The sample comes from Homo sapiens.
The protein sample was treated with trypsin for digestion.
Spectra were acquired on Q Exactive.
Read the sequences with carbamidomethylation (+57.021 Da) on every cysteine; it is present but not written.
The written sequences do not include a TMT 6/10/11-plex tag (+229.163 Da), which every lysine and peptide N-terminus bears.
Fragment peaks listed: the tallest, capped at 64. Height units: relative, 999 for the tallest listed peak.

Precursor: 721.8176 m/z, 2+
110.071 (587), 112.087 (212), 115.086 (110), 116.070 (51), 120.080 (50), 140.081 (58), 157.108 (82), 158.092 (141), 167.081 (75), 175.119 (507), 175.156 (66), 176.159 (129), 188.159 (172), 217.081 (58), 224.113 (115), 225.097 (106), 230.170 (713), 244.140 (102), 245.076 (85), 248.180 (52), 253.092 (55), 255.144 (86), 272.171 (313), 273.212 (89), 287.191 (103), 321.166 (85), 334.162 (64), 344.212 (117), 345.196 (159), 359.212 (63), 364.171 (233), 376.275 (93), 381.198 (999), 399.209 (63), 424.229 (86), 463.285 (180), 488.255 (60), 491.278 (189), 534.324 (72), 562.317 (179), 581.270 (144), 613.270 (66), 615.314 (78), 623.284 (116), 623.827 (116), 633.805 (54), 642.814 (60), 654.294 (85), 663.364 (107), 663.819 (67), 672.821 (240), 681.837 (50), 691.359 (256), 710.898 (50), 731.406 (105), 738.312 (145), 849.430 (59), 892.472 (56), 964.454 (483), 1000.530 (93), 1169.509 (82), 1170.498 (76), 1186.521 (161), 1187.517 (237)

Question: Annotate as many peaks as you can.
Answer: 110.071 immonium H | 112.087 immonium R-17 | 120.080 immonium F | 157.108 y1-18 | 158.092 y1-17 | 175.119 y1 | 225.097 internal DH-28 | 230.170 intact tag | 244.140 y2-98 | 253.092 internal DH | 287.191 b1 | 344.212 b2 | 381.198 y3-98 | 463.285 a3 | 491.278 b3 | 534.324 a4 | 562.317 b4 | 654.294 y6-98 | 663.364 a5 | 672.821 prec-98(2+) | 691.359 b5 | 849.430 b7 | 964.454 b8

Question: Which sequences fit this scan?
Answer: GGFAETGDHS[Phospho]R [0.99]

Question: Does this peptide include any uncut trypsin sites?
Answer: No.